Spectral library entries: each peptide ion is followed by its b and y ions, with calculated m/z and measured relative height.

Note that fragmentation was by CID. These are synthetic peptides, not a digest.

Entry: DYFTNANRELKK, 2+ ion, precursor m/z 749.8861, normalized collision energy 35
692.373: 100 "y11 2+"
1224.564: 61 "b10"
1111.480: 34 "b9"
1352.659: 30 "b11"
610.841: 16 "y10 2+"
641.257: 13 "b5"
676.833: 13 "b11 2+"
972.559: 13 "y8"
712.294: 12 "b6"
1073.606: 12 "y9"
537.307: 11 "y9 2+"
826.337: 10 "b7"
982.438: 10 "b8"
279.098: 9 "b2"
858.516: 9 "y7"
275.208: 7 "y2"
787.478: 7 "y6"
527.214: 6 "b4"
673.436: 6 "y5"
388.292: 5 "y3"
426.166: 5 "b3"
486.783: 4 "y8 2+"
517.334: 4 "y4"
556.244: 4 "b9 2+"
1220.675: 3 "y10"
491.723: 2 "b8 2+"
394.243: 1 "y6 2+"
612.786: 1 "b10 2+"

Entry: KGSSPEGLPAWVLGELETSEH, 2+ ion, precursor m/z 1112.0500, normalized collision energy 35
1467.711: 100 "y13"
756.389: 56 "b8"
901.390: 39 "y8"
1014.474: 38 "y9"
1209.626: 33 "b12"
1322.710: 32 "b13"
1508.774: 18 "b15"
715.326: 15 "y6"
1299.622: 15 "y11"
1750.901: 14 "b17"
924.479: 13 "b10"
1621.858: 12 "b16"
1637.817: 12 "y15"
473.199: 10 "y4"
1863.912: 8 "y17"
1851.949: 7 "b18"
586.283: 6 "b6"
602.242: 6 "y5"
1379.732: 6 "b14"
883.933: 5 "y16 2+"
643.305: 4 "b7"
844.368: 4 "y7"
932.460: 4 "y17 2+"
1048.003: 4 "y20 2+"
1370.659: 4 "y12"
1580.796: 4 "y14"
1938.981: 4 "b19"
372.151: 3 "y3"
754.891: 3 "b15 2+"
926.478: 3 "b18 2+"
975.976: 3 "y18 2+"
1034.515: 3 "b20 2+"
811.433: 2 "b16 2+"
853.441: 2 "b9"
875.954: 2 "b17 2+"
1019.492: 2 "y19 2+"
605.317: 1 "b12 2+"
1113.542: 1 "y10"

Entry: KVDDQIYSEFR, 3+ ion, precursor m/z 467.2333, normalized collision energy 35
538.262: 100 "y4"
701.325: 98 "y5"
351.166: 92 "y5 2+"
699.367: 86 "b6"
586.283: 84 "b5"
350.187: 40 "b6 2+"
431.719: 40 "b7 2+"
539.756: 31 "b9 2+"
586.765: 27 "y9 2+"
458.225: 21 "b4"
451.230: 20 "y3"
322.187: 14 "y2"
269.635: 10 "y4 2+"
407.708: 9 "y6 2+"
475.235: 8 "b8 2+"
293.645: 7 "b5 2+"
862.430: 6 "b7"
636.299: 4 "y10 2+"
175.119: 3 "y1"
613.290: 3 "b10 2+"
343.198: 2 "b3"
529.251: 2 "y8 2+"
814.409: 2 "y6"

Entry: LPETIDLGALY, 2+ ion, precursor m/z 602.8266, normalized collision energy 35
1023.572: 100 "b10"
910.488: 33 "b9"
182.081: 20 "y1"
651.335: 20 "y6"
554.318: 19 "b5"
295.165: 13 "y2"
782.429: 8 "b7"
536.308: 7 "y5"
423.224: 4 "y4"
669.345: 4 "b6"
211.144: 2 "b2"
340.187: 2 "b3"
764.419: 2 "y7"
839.451: 2 "b8"
366.202: 1 "y3"
441.234: 1 "b4"
994.509: 1 "y9"